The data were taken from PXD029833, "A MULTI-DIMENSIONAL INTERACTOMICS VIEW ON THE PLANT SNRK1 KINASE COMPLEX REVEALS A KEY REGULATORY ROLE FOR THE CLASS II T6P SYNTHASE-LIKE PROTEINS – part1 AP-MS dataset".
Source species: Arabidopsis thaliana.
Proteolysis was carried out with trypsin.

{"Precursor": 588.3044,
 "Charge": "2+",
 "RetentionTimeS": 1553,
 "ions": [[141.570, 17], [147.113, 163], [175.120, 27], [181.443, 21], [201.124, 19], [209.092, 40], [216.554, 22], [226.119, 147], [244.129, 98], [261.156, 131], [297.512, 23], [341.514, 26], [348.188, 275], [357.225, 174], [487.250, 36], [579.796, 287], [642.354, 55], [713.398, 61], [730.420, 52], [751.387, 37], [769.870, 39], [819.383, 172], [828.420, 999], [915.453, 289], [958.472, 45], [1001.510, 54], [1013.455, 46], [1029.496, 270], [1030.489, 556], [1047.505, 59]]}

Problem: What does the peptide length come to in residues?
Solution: Length: 11 residues.

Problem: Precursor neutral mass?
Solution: 1174.594 Da, i.e. (m/z − 1.00728) × 2.

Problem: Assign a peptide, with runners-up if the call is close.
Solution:
  VTRPSTADSNK 99%

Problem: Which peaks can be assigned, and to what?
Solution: y1 = 147.113 | y2 = 261.156 | y3 = 348.188 | y8 = 819.383 | b2 = 201.124 | b3 = 357.225 | b6 = 642.354 | b7 = 713.398 | b8 = 828.420 | b9 = 915.453 | b10 = 1029.496 | y2-NH3 = 244.129 | y9-NH3 = 958.472 | precursor-NH3++ = 579.796

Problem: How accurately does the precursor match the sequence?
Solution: The mass error is 0.0 ppm, as the calculated m/z is 588.3044.

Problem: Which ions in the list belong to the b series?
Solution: b2, b3, b6, b7, b8, b9 and b10.

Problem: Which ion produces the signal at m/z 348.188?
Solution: The peak at m/z 348.188 is y3: the last 3 residues (SNK), charge 1+.